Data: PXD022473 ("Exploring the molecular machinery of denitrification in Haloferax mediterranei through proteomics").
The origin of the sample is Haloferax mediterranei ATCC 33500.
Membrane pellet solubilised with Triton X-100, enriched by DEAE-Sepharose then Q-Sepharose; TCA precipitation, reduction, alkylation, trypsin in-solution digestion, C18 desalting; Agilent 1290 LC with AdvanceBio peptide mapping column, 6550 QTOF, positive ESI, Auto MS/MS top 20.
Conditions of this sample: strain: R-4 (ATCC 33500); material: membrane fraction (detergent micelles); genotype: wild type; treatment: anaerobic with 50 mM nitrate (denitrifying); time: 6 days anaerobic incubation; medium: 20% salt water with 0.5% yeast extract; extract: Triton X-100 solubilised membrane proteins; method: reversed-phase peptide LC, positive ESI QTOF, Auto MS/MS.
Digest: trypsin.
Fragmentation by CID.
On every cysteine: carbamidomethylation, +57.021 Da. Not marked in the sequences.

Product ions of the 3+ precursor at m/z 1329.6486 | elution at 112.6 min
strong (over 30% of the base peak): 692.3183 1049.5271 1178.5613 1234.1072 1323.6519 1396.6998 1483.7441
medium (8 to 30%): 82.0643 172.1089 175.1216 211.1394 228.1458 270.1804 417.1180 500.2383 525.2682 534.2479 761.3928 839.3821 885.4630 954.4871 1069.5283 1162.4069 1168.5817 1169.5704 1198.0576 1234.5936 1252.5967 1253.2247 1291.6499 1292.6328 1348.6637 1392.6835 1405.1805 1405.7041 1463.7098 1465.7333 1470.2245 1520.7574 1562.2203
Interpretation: ARPEGLTSAADVDISPLSDVLDDEGATIEPLFGTTEER
P(correct): 0.90
Mods: none
Explained intensity: 72%
Cleavages seen: 17 of 37
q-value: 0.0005
Neutral mass: 3985.924 Da
Peak annotations:
mz,ion
175.1216,y1
228.1458,b2
525.2682,y9^2
534.2479,y4
692.3183,y6
839.3821,y7
954.4871,b10
1049.5271,y9
1069.5283,b11
1168.5817,b12
1169.5704,b23^2
1178.5613,y10
1234.1072,b24^2
1252.5967,y23^2
1291.6499,y11
1323.6519,prec-H2O^3
1348.6637,b27^2
1392.6835,y12
1396.6998,b14
1405.1805,b28^2
1463.7098,y13
1465.7333,b15-H2O
1483.7441,b15
1520.7574,y14